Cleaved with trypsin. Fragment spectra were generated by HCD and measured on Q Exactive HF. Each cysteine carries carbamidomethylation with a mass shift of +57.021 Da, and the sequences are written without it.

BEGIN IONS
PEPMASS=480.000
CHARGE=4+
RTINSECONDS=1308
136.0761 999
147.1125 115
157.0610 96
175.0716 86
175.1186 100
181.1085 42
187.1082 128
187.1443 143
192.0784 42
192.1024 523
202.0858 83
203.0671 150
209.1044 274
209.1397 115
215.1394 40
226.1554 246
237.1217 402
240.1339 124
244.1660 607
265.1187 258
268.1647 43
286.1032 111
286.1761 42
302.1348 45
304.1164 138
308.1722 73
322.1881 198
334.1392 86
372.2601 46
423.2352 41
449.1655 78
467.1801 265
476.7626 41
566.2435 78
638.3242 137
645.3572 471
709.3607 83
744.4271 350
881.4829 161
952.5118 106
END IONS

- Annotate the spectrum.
  147.1125	y1 +K
244.1660	y2 +P
372.2601	y3 +K
645.3572	y6 +GSE
744.4271	y7 +V
881.4829	y8 +H
952.5118	y9 +A
476.7626	y9++
265.1187	b2 +YT
467.1801	b4 +SD
566.2435	b5 +V
226.1554	y2-H2O
334.1392	b3-H2O
449.1655	b4-H2O
237.1217	a2
175.0716	internal SD-CO
181.1085	internal AH-CO
187.1443	internal TL-CO
203.0671	internal SD
209.1044	internal AH
215.1394	internal TL
268.1647	internal ATL-H2O
286.1032	internal TSD-H2O
286.1761	internal ATL
302.1348	internal SDV
304.1164	internal TSD
308.1722	internal AHV
322.1881	internal LAH
423.2352	internal TLAH
136.0761	immonium Y

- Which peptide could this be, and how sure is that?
  YTSDVNATLAHVGSEKPK, high, 99%

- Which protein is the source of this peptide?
  Xaa-Pro aminopeptidase (SMACR_04549, A0A8S8ZHE1), residues 152 to 169.